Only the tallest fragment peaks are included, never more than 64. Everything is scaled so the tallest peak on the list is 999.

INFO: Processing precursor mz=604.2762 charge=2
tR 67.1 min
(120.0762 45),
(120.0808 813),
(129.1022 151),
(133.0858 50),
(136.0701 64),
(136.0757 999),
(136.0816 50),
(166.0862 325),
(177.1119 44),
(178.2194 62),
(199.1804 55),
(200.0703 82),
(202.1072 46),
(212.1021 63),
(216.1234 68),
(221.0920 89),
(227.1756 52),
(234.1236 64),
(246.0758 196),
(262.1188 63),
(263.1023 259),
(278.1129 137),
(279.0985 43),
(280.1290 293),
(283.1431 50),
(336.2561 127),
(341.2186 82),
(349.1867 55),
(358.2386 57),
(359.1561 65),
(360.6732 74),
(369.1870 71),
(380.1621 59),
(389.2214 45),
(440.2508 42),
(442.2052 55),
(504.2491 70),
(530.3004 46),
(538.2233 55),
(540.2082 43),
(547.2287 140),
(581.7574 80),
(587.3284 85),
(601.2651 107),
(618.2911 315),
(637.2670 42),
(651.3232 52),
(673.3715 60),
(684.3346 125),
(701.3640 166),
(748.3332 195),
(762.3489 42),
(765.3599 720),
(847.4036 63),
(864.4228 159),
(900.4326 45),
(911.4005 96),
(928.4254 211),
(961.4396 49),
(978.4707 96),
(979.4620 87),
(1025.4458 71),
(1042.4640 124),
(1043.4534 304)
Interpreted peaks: 166.0862 [y1]; 280.1290 [y2]; 389.2214 [b3]; 504.2491 [b4]; 618.2911 [b5]; 765.3599 [b6]; 928.4254 [b7]; 1042.4640 [b8]; 262.1188 [y2-H2O]; 263.1023 [y2-NH3]; 440.2508 [b4-CH4SO]; 601.2651 [b5-NH3]; 701.3640 [b6-CH4SO]; 748.3332 [b6-NH3]; 864.4228 [b7-CH4SO]; 911.4005 [b7-NH3]; 978.4707 [b8-CH4SO]; 1025.4458 [b8-NH3]; 900.4326 [a7]; 278.1129 [int(YN)]; 540.2082 [int(DNFY)]; 120.0808 [immonium F]; 136.0757 [immonium Y]
Peptide call: KM[Oxidation]LDNFYNF [99%]
Formula: C56H78N12O16S
Error: -0.1 ppm
Species: Homo sapiens
Stretches of unproven order: K1-L3

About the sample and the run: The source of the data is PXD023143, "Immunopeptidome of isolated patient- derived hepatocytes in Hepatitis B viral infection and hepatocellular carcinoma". Species of origin: Homo sapiens. Sample conditions: extract: HLA-I bound peptides (immunoprecipitation). No protease digestion was performed before the peptides were measured. Spectra were recorded on Orbitrap Fusion Lumos using HCD fragmentation.